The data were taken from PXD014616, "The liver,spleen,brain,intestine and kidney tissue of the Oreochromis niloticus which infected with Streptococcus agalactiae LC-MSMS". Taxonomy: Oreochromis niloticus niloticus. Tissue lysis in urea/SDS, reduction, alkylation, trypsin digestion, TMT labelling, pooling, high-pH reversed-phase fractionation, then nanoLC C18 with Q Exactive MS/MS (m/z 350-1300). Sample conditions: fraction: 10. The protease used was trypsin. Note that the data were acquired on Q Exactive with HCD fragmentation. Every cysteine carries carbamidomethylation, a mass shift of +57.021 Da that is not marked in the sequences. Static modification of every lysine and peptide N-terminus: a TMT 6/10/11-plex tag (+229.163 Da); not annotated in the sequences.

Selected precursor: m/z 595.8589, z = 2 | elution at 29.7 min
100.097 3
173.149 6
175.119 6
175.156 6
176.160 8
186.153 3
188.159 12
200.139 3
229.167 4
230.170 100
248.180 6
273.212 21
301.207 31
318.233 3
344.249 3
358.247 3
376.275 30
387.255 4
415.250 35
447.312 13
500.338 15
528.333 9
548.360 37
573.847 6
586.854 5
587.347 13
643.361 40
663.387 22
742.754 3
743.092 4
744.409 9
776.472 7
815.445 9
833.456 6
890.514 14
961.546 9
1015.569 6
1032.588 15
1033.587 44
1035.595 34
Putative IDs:
#1 ANIDTAK (firm, 99%)
Molecular formula: C46[13C]8H93N11[15N]2O16
Theoretical neutral mass: 1189.7072 Da
Explained intensity: 68%
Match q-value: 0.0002
Neutral mass: 1189.703 Da
Residues the ladder does not order: none
Assigned peaks: 376.275 is y1 +K | 447.312 is y2 +A | 548.360 is y3 +T | 663.387 is y4 +D | 776.472 is y5 +I | 890.514 is y6 +N | 301.207 is b1 +A | 415.250 is b2 +N | 528.333 is b3 +I | 643.361 is b4 +D | 744.409 is b5 +T | 815.445 is b6 +A | 273.212 is a1 | 387.255 is a2 | 500.338 is a3 | 586.854 is precursor-H2O²⁺ | 587.347 is precursor-NH3²⁺ | 230.170 is tag ion